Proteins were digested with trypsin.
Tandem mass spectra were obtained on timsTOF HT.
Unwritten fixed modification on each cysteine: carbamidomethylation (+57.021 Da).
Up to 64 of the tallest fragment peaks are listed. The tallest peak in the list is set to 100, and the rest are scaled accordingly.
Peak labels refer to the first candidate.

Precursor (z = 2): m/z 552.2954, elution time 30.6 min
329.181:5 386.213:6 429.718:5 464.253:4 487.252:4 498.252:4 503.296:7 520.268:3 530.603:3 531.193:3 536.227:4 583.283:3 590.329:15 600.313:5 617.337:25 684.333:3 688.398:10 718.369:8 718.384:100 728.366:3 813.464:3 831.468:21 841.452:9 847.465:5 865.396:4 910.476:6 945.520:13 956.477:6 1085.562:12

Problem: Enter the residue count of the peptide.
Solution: 10 residues.

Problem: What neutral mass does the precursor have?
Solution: (m/z − 1.00728) × 2 = 1102.576 Da.

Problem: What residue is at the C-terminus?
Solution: R, arginine.

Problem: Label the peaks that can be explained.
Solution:
* 503.296 = y4
* 617.337 = y5 +N
* 718.384 = y6 +T
* 831.468 = y7 +L
* 945.520 = y8 +N
* 487.252 = b5
* 600.313 = y5-NH3
* 813.464 = y7-H2O
* 464.253 = y8-H2O++
* 583.283 = b6-H2O
* 329.181 = internal TNL

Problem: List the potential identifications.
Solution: GTNLTNQTVR 0.99

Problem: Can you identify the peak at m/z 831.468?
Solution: For m/z 831.468, the assignment is y7: the last 7 residues (LTNQTVR), charge 1+.